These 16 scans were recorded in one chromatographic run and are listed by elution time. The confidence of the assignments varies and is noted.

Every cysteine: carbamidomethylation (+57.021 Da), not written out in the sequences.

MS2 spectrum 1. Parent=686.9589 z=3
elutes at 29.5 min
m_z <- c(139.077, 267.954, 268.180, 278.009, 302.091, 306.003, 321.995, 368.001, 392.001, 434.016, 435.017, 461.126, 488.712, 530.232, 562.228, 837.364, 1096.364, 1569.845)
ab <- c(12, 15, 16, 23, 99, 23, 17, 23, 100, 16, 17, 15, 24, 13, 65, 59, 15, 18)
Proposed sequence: DSLHHEEQM(+15.99)VGSGEGDTSK
Match confidence: 60%
Peak annotations: 488.71 = b8++, 562.23 = b9++, 837.36 = y9+

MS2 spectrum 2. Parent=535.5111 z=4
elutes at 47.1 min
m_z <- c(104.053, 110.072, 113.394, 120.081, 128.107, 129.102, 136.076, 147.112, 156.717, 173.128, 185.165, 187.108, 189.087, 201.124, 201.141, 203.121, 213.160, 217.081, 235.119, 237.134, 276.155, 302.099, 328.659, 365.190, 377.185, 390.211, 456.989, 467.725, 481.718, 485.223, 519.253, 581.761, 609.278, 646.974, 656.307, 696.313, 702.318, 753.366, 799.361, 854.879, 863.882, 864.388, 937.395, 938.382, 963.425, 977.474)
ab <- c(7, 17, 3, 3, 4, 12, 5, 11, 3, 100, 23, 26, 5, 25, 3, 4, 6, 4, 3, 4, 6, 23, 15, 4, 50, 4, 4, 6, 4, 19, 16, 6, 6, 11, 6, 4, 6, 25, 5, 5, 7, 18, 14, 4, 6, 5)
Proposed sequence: SILVEGHSDSHIDSASEVEK
Match confidence: 90%
Peak annotations: 110.07 = immonium H, 129.10 = y1-H2O+, 147.11 = y1+, 173.13 = a2+, 185.17 = internal LV-CO, 189.09 = internal SE-CO, 201.12 = b2+, 213.16 = internal LV, 217.08 = internal SE, 276.16 = y2+, 609.28 = y17+++, 646.97 = y18+++, 702.32 = y13++, 799.36 = y15++, 854.88 = y16-H2O++, 863.88 = y16++, 864.39 = y8+, 977.47 = y9+
Probably mixed in: GAVHLDDDNMVSEPHETNR, 4+, precursor 534.74. Ions: 390.21 = y3+, 519.25 = y4+, 656.31 = y5+, 753.37 = y6+

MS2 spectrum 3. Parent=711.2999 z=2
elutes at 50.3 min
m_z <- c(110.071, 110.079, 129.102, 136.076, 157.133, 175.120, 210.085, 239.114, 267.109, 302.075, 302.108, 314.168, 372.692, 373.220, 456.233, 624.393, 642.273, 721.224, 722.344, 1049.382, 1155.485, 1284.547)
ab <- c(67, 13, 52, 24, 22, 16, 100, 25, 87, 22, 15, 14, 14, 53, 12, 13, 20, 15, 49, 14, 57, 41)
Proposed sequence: HECCISFDTPR
Match confidence: 99%
Peak annotations: 110.07 = immonium H, 175.12 = y1+, 239.11 = a2+, 267.11 = b2+, 373.22 = y3+, 722.34 = y6+, 1049.38 = b8+, 1155.49 = y9+, 1284.55 = y10+

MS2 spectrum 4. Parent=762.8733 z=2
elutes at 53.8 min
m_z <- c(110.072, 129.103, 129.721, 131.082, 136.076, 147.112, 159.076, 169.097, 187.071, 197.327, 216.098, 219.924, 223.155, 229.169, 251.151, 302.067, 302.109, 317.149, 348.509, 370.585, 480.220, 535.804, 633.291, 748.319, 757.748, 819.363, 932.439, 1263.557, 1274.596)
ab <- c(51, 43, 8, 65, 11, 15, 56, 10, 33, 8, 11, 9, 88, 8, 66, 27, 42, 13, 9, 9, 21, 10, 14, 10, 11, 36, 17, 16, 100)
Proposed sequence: HINDLLADSEGNAR
Match confidence: 90%
Peak annotations: 110.07 = immonium H, 159.08 = internal AD-CO, 187.07 = internal AD, 223.16 = a2+, 251.15 = b2+, 480.22 = b4+, 633.29 = y6+, 748.32 = y7+, 819.36 = y8+, 932.44 = y9+, 1274.60 = y12+

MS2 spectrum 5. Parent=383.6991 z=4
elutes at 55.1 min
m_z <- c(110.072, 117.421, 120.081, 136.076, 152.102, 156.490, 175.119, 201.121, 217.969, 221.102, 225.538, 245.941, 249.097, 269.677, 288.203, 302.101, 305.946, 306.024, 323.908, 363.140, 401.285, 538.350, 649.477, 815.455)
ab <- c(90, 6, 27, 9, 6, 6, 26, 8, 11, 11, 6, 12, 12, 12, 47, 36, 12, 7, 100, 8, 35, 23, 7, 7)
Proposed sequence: EHNESHFLHILR
Match confidence: 90%
Peak annotations: 110.07 = immonium H, 120.08 = immonium F, 175.12 = y1+, 249.10 = b2-H2O+, 269.68 = y4++, 288.20 = y2+, 363.14 = b3-H2O+, 401.29 = y3+, 538.35 = y4+

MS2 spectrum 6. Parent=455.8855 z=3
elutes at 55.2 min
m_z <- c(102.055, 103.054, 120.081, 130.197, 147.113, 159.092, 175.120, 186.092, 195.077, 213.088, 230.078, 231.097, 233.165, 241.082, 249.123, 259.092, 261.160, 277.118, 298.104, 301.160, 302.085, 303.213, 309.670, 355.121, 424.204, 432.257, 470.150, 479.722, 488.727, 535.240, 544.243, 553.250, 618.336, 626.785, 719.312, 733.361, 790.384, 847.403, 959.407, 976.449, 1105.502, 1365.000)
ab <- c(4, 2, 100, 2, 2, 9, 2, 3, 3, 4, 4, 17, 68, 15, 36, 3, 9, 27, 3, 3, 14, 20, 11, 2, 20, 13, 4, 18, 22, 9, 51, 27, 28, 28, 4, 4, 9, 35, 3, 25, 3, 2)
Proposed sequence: LFEEGGDWERK
Match confidence: 99%
Peak annotations: 102.06 = immonium E, 120.08 = immonium F, 147.11 = y1+, 159.09 = immonium W, 230.08 = internal GGD, 231.10 = internal EE-CO, 233.17 = a2+, 241.08 = internal EE-H2O, 249.12 = internal FE-CO, 259.09 = internal EE, 261.16 = b2+, 277.12 = internal FE, 301.16 = y4-NH3++, 303.21 = y2+, 309.67 = y4++, 424.20 = y7++, 432.26 = y3+, 479.72 = y8-H2O++, 488.73 = y8++, 544.24 = y9-H2O++, 553.25 = y9++, 618.34 = y4+, 626.79 = y10++, 733.36 = y5+, 790.38 = y6+, 847.40 = y7+, 976.45 = y8+, 1105.50 = y9+

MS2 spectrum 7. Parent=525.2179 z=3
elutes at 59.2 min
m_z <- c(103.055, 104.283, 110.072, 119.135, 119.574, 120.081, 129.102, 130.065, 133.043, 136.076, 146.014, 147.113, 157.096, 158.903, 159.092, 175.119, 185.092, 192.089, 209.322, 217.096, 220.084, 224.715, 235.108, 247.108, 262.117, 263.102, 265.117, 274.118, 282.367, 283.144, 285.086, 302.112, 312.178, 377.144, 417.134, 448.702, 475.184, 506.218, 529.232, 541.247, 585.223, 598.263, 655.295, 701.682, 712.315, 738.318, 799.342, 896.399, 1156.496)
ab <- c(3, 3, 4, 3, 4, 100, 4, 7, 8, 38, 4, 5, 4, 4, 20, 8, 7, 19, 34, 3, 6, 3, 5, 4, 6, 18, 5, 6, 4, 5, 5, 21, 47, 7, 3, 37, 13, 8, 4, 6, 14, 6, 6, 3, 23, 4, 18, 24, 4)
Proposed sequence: GGFDWDPSGGGGGDHR
Match confidence: 99%
Peak annotations: 110.07 = immonium H, 120.08 = immonium F, 157.10 = internal PS-CO, 159.09 = immonium W, 175.12 = y1+, 185.09 = internal PS, 235.11 = internal FD-CO, 262.12 = b3+, 263.10 = internal FD, 274.12 = internal DW-CO, 302.11 = internal DW, 312.18 = y2+, 377.14 = b4+, 448.70 = y10++, 506.22 = y11++, 541.25 = y5+, 598.26 = y6+, 655.30 = y7+, 712.32 = y8+, 799.34 = y9+, 896.40 = y10+

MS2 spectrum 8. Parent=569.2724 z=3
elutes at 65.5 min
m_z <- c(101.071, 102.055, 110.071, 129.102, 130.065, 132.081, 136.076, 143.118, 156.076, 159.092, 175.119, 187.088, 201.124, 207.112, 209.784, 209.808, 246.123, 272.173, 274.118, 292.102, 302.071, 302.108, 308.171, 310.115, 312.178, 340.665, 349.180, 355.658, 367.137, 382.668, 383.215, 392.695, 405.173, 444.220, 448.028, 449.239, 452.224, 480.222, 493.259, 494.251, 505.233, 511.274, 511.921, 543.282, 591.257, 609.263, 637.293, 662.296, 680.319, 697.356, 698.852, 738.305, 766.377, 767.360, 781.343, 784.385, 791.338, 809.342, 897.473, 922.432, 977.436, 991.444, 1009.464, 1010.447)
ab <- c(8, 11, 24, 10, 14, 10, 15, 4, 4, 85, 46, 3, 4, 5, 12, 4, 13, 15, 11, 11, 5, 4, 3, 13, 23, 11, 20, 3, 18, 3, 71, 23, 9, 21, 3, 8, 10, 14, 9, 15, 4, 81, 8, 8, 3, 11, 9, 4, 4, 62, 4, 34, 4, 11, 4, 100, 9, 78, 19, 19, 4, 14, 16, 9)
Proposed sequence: GDHGIEEALSWQAHR
Match confidence: 99%
Peak annotations: 101.07 = immonium Q, 102.06 = immonium E, 110.07 = immonium H, 159.09 = immonium W, 175.12 = y1+, 201.12 = internal LS, 246.12 = internal SW-CO, 274.12 = internal SW, 292.10 = b3-H2O+, 308.17 = internal HGI, 310.12 = b3+, 312.18 = y2+, 340.67 = y5-NH3++, 349.18 = y5++, 367.14 = b4+, 383.22 = y3+, 392.70 = y6++, 405.17 = b8++, 449.24 = y7++, 452.22 = a5+, 480.22 = b5+, 493.26 = y4-H2O+, 494.25 = y4-NH3+, 505.23 = b10++, 511.27 = y4+, 511.92 = y13+++, 591.26 = b6-H2O+, 609.26 = b6+, 662.30 = b12++, 697.36 = y5+, 698.85 = y12++, 738.31 = b7+, 766.38 = y6-H2O+, 767.36 = y6-NH3+, 781.34 = a8+, 784.39 = y6+, 791.34 = b8-H2O+, 809.34 = b8+, 897.47 = y7+, 922.43 = b9+, 991.44 = b10-H2O+, 1009.46 = b10+

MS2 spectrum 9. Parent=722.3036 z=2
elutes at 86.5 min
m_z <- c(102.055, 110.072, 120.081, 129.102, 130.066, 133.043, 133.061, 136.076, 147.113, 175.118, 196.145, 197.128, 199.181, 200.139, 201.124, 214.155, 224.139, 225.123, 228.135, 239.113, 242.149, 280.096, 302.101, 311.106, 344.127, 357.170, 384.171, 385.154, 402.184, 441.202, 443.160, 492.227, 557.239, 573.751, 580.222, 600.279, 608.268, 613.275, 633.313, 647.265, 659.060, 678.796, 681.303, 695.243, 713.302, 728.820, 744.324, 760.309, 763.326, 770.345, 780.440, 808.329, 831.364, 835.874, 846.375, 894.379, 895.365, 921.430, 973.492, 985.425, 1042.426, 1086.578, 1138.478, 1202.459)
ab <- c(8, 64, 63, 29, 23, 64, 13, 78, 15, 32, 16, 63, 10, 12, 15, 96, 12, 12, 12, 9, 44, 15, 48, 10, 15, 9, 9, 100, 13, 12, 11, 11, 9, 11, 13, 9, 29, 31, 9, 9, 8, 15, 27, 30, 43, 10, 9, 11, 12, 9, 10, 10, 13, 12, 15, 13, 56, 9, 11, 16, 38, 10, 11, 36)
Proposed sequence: QLCFSLDHYM(+15.99)N
Match confidence: 99%
Peak annotations: 110.07 = immonium H, 120.08 = immonium F, 133.04 = immonium C(cam), 133.06 = y1+, 136.08 = immonium Y, 201.12 = internal SL, 214.16 = a2+, 224.14 = b2-H2O+, 225.12 = b2-NH3+, 242.15 = b2+, 280.10 = y2+, 311.11 = internal YM(+15.99), 384.17 = b3-H2O+, 385.15 = b3-NH3+, 402.18 = b3+, 443.16 = y3+, 492.23 = b8-H2O++, 573.75 = b9-H2O++, 580.22 = y4+, 695.24 = y5+, 713.30 = prec-H2O++, 808.33 = y6+, 831.36 = y7-CH4SO+, 846.38 = b7-H2O+, 895.37 = y7+, 1042.43 = y8+, 1202.46 = y9+

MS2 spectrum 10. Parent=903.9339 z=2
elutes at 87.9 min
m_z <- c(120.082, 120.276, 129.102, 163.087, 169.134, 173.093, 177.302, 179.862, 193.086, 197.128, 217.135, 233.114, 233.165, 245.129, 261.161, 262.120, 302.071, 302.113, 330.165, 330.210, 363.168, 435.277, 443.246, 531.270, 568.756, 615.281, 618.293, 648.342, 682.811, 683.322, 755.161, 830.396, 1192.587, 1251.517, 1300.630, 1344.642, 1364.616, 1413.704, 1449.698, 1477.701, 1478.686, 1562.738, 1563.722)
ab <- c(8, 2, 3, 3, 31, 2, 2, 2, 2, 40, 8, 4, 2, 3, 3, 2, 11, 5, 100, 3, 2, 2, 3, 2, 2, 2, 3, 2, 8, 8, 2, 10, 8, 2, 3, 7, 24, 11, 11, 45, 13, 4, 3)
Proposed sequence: IFGSSRPEM(+15.99)DVEIPVD
Match confidence: 90%
Peak annotations: 120.08 = immonium F, 169.13 = internal PV-CO, 197.13 = internal PV, 233.11 = y2+, 233.17 = a2+, 261.16 = b2+, 330.17 = y3+, 443.25 = y4+, 568.76 = b10++, 618.29 = b11++, 648.34 = b6+, 682.81 = b12++, 1364.62 = b12+, 1413.70 = b13-CH4SO+, 1449.70 = a13+, 1477.70 = b13+

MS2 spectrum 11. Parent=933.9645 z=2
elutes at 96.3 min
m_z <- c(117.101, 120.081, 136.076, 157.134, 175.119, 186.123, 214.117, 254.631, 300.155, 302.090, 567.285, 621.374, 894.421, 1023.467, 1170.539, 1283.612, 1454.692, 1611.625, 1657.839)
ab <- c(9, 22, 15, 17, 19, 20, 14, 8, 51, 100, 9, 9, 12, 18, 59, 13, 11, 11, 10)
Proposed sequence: ALDLGNLFEEEEGFKR
Match confidence: 90%
Peak annotations: 120.08 = immonium F, 157.13 = a2+, 175.12 = y1+, 300.16 = b3+, 567.29 = b6-NH3+, 894.42 = y7+, 1023.47 = y8+, 1170.54 = y9+, 1283.61 = y10+, 1454.69 = y12+

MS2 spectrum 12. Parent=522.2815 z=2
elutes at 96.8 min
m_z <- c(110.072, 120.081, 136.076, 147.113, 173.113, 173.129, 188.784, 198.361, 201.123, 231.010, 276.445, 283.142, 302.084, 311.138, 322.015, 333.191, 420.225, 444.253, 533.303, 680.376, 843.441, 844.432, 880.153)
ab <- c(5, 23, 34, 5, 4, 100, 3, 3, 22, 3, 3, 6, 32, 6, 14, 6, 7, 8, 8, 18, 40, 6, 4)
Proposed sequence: SIYFLSWK
Match confidence: 99%
Peak annotations: 120.08 = immonium F, 136.08 = immonium Y, 147.11 = y1+, 173.13 = a2+, 201.12 = b2+, 283.14 = internal YF-CO, 311.14 = internal YF, 333.19 = y2+, 420.23 = y3+, 533.30 = y4+, 680.38 = y5+, 843.44 = y6+

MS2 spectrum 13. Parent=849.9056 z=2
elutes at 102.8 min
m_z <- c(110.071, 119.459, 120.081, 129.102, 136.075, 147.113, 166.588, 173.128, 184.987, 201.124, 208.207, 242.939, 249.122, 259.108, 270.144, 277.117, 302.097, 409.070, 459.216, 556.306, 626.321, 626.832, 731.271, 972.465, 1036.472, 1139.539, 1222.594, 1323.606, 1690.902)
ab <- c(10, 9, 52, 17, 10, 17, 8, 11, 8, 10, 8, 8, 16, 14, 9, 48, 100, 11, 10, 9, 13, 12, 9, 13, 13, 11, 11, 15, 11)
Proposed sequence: EFVTSVAM(+15.99)FDYFVK
Match confidence: 90%
Peak annotations: 120.08 = immonium F, 129.10 = y1-H2O+, 136.08 = immonium Y, 147.11 = y1+, 173.13 = internal VT-CO, 201.12 = internal VT, 249.12 = a2+, 259.11 = b2-H2O+, 277.12 = b2+, 459.22 = b4-H2O+, 556.31 = y4+, 1036.47 = y8+, 1222.59 = y10+, 1323.61 = y11+

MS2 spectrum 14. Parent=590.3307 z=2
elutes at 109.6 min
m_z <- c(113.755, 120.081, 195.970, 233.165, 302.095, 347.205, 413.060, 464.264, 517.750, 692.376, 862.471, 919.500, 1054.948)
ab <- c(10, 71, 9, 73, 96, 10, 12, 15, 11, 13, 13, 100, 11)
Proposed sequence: LFGGLLDFAAR
Match confidence: 90%
Peak annotations: 120.08 = immonium F, 233.17 = a2+, 464.26 = y4+, 692.38 = y6+, 862.47 = y8+, 919.50 = y9+

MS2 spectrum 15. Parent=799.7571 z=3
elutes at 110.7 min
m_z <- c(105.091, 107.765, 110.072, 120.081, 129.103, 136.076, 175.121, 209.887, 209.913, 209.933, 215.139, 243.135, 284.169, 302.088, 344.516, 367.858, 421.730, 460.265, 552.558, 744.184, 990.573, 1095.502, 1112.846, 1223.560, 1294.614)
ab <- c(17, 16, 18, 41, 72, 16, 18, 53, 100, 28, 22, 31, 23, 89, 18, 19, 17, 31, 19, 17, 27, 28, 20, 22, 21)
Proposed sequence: LHAQALTLAALAGAAAVEYYDHK
Match confidence: 90%
Peak annotations: 110.07 = immonium H, 129.10 = y1-H2O+, 136.08 = immonium Y, 284.17 = y2+, 460.27 = b9++, 990.57 = b10+, 1095.50 = y9+, 1223.56 = y11+, 1294.61 = y12+

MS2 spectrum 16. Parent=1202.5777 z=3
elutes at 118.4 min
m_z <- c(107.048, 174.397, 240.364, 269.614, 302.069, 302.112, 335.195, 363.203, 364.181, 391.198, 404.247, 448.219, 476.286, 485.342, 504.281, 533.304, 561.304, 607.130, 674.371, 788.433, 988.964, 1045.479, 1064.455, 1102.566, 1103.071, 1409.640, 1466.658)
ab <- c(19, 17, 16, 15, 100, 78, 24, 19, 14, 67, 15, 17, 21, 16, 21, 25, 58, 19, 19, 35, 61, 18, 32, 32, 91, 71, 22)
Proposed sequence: VAIGYGINPSDENSVIPEMIHTVCPDFSLDTSK
Match confidence: 60%
Peak annotations: 335.20 = y3+, 391.20 = internal IGYG, 448.22 = internal YGIN, 476.29 = a5+, 504.28 = b5+, 561.30 = b6+, 788.43 = b8+, 988.96 = y17++, 1409.64 = y25++, 1466.66 = y26++

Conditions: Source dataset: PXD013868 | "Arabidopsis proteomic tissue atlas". Origin (species): Arabidopsis thaliana. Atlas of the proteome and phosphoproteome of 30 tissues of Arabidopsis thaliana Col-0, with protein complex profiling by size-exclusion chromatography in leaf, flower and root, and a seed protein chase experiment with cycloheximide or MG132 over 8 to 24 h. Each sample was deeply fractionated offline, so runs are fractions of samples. Sample details: strain: Columbia-0; genotype: wild type. Proteolytic enzyme: trypsin. The measurements used Q Exactive HF as the mass spectrometer and HCD for fragmentation.